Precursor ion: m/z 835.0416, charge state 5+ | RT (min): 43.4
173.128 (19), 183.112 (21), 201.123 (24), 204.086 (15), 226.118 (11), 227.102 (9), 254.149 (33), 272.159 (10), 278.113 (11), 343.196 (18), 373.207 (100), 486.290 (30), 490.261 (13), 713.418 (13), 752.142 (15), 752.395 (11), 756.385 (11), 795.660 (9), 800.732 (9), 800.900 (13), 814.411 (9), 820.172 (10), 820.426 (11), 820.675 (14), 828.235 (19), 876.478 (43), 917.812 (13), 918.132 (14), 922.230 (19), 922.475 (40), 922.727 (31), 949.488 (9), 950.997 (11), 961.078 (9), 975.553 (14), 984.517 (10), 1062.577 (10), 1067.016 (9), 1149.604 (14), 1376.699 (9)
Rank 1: VTAAPQSVC(cam)ALRAVDQSVLLMKPDAELSASSVYNLLPEK
Assignment confidence: 0.90
Mods: carbamidomethylation on C9; Chemical formula: C182H304N48O59S2; Mass error: +0.3 ppm; Share of listed intensity explained: 60%; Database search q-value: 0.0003; Neutral mass: 4170.172 Da; Residues the ladder does not order: V1-T2, P5-A13, V14-E26, L27-S28, N34-L35, P37-K39
Annotation: 373.21 y3 | 486.29 y4 | 713.42 y6 | 876.48 y7 | 975.55 y8 | 1062.58 y9 | 1149.60 y10 | 949.49 y26+++ | 201.12 b2 | 272.16 b3 | 343.20 b4 | 917.81 b26+++ | 984.52 b28+++ | 183.11 b2-H2O | 254.15 b3-H2O | 173.13 a2 | 226.12 PQ internal | 227.10 PE internal | 278.11 YN internal | 490.26 VYNL internal

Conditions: Sample details: material: plasma. The digesting enzyme was trypsin. Fragmentation method: HCD.